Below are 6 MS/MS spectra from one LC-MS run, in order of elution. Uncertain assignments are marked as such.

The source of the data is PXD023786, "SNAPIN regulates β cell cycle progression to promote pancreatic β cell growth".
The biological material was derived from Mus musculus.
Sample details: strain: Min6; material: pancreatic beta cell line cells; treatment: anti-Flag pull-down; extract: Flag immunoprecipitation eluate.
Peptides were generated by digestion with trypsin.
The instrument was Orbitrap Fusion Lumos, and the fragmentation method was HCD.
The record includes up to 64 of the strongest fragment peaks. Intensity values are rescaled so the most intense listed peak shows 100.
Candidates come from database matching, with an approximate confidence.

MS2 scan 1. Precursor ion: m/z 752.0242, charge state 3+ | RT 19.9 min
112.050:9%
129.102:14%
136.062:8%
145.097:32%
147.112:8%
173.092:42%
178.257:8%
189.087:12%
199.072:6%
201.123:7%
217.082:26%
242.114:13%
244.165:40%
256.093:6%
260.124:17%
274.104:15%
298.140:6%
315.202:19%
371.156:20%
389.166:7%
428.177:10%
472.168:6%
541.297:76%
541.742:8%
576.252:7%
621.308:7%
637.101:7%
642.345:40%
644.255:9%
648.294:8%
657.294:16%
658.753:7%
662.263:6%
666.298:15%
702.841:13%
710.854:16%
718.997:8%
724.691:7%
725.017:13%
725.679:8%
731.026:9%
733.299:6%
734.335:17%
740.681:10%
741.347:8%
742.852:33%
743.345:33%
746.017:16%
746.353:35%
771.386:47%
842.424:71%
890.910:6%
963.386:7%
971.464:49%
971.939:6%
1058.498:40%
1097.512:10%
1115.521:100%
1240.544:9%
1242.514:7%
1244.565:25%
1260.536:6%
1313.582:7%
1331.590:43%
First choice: QAISIRDHM[+15.9949]NTSAQGHSQEK, probability 60%; other, probability 40%
Assigned peaks: 147.112 is y1; 971.464 is y9; 129.102 is y1-H2O; 746.017 is p-H2O 3+; 746.353 is p-NH3 3+
Apparently also in the isolation window: TASEGSEAETPEAPK/2 at m/z 752.34, with 173.092 is b2; 244.165 is y2; 260.124 is b3; 315.202 is y3; 389.166 is b4; 541.297 is y5; 642.345 is y6; 662.263 is b7; 733.299 is b8; 771.386 is y7; 842.424 is y8; 963.386 is b10; 1058.498 is y10; 1115.521 is y11; 1244.565 is y12; 1331.590 is y13

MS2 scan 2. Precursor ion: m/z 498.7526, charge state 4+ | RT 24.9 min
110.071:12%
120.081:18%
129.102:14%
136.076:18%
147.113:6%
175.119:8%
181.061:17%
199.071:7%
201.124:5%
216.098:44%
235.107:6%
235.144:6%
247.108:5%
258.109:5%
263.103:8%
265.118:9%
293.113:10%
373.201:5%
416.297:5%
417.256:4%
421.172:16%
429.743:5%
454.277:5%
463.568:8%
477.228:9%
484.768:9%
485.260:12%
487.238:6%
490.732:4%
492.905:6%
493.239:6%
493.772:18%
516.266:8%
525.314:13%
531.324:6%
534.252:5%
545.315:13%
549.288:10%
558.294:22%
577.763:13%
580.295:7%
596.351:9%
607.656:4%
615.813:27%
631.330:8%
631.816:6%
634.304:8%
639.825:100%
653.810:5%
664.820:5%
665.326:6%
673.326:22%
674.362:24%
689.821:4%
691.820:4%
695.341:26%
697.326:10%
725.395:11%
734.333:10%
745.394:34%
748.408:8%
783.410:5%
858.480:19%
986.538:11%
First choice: SRPLAAELSSHSHQENTK, probability 90%
Source protein: BRCA1-A complex subunit RAP80 (Uimc1, Q5U5Q9)
Taxon: Mus musculus
Assigned peaks: 147.113 is y1; 490.732 is y8 2+; 534.252 is y9 2+; 577.763 is y10 2+; 634.304 is y11 2+; 454.277 is b4; 525.314 is b5; 596.351 is b6; 725.395 is b7; 129.102 is y1-H2O; 689.821 is y12-H2O 2+; 110.071 is immonium H
Apparently also in the isolation window: SQYEQLAEQNRK/3 at m/z 498.58, with 216.098 is b2; 417.256 is y3; 545.315 is y4; 674.362 is y5; 745.394 is y6; 858.480 is y7; 986.538 is y8

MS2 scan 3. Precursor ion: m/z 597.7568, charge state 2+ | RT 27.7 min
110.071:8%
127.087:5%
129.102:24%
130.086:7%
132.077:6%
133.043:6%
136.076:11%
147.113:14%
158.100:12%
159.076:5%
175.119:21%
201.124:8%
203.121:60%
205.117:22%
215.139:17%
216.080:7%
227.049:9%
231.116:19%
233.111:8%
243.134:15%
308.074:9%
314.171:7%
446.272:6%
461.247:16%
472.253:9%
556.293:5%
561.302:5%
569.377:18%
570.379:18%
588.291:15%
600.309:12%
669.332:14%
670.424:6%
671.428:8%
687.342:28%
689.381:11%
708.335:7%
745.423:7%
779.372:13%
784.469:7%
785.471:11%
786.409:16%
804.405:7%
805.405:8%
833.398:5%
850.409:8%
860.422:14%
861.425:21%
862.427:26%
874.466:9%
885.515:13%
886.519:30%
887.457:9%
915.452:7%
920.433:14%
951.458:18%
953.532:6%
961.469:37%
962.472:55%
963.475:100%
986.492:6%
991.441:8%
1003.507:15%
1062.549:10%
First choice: NC[+57.0215]SLEDDSVR, probability 90%
Source protein: Glucoside xylosyltransferase 1 (Gxylt1, Q3UHH8)
Taxon: Mus musculus
Assigned peaks: 175.119 is y1; 833.398 is y7; 920.433 is y8; 133.043 is immonium C(cam)
Apparently also in the isolation window: C[+57.0215]M[+15.9949]TNTPVVVR/2 at m/z 596.79, with 308.074 is b2; 569.377 is y5; 670.424 is y6; 784.469 is y7; 885.515 is y8

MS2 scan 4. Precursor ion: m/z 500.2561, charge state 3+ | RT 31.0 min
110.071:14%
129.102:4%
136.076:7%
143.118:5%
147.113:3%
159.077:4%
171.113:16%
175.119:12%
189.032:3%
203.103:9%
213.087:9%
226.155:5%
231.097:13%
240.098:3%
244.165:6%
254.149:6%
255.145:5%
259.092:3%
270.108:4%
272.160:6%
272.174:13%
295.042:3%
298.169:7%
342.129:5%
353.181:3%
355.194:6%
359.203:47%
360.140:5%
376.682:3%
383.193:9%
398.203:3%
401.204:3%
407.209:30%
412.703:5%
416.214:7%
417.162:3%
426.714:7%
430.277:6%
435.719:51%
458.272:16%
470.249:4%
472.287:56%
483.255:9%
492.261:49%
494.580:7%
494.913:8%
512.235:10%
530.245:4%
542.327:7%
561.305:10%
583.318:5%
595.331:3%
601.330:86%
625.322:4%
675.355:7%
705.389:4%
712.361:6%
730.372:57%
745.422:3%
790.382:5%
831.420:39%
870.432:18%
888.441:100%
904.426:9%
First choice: RTSLHNDNSWIR, probability 90%
Source protein: LIM domain only 7 (Lmo7, A0AAQ4VMW3)
Taxon: Mus musculus
Assigned peaks: 175.119 is y1; 675.355 is y5; 790.382 is y6; 904.426 is y7; 458.272 is b4; 595.331 is b5; 298.169 is b5 2+; 355.194 is b6 2+; 412.703 is b7 2+; 430.277 is a4; 494.580 is p-NH3 3+; 110.071 is immonium H; 494.913 is p-NH3 3+ isotope

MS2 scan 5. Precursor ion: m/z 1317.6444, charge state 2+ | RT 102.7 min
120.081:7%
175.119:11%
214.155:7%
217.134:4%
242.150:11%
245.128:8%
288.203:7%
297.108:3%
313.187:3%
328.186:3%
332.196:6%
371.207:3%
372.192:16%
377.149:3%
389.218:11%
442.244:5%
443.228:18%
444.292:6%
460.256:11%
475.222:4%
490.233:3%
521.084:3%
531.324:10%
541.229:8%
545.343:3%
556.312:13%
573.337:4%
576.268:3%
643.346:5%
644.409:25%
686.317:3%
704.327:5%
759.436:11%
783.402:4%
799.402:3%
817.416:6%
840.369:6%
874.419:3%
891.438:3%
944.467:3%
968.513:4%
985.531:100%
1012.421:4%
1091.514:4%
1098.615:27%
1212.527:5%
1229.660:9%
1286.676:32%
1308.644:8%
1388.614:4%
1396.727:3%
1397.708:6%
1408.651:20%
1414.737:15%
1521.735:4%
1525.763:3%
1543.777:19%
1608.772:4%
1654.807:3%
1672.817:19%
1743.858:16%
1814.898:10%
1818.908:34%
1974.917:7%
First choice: QLFALSC[+57.0215]AAEEQGMLPEDLSGVIR, probability 99%
Source protein: Guanine nucleotide-binding protein G(i) subunit alpha-2 (Gnai2, P08752)
Taxon: Mus musculus
Assigned peaks: 175.119 is y1; 288.203 is y2; 444.292 is y4; 531.324 is y5; 644.409 is y6; 759.436 is y7; 985.531 is y9; 1098.615 is y10; 1229.660 is y11; 1286.676 is y12; 1414.737 is y13; 1543.777 is y14; 1672.817 is y15; 1743.858 is y16; 1814.898 is y17; 1974.917 is y18; 242.150 is b2; 389.218 is b3; 460.256 is b4; 573.337 is b5; 891.438 is b8; 1091.514 is b10; 968.513 is y9-NH3; 1396.727 is y13-H2O; 1397.708 is y13-NH3; 1525.763 is y14-H2O; 1654.807 is y15-H2O; 371.207 is b3-H2O; 372.192 is b3-NH3; 442.244 is b4-H2O; 443.228 is b4-NH3; 556.312 is b5-NH3; 643.346 is b6-NH3; 874.419 is b8-NH3; 944.467 is b9-H2O; 1388.614 is b13-NH3; 214.155 is a2; 545.343 is a5; 1308.644 is p-H2O 2+; 332.196 is internal LFA; 120.081 is immonium F

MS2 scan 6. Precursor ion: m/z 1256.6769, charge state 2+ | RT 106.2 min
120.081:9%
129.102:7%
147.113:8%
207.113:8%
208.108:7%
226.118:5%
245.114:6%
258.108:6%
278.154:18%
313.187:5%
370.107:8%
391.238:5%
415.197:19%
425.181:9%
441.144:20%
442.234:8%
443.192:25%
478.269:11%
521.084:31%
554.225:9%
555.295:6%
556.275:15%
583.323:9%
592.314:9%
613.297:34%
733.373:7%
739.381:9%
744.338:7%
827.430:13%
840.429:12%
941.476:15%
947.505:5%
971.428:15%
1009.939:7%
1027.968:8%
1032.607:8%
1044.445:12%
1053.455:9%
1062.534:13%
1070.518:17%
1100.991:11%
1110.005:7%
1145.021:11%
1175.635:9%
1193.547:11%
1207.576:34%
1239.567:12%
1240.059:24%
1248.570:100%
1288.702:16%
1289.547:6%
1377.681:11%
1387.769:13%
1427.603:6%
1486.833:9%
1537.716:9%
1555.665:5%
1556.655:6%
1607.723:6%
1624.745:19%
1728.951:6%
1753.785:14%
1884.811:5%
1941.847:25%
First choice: ALQELTQNQVVLLDTLEQEISK, probability 90%
Source protein: Biogenesis of lysosome-related organelles complex 1 subunit 6 (Bloc1s6, Q9R0C0)
Taxon: Mus musculus
Assigned peaks: 147.113 is y1; 733.373 is y6; 947.505 is y8; 1062.534 is y9; 1288.702 is y11; 1387.769 is y12; 1486.833 is y13; 1728.951 is y15; 313.187 is b3; 442.234 is b4; 129.102 is y1-H2O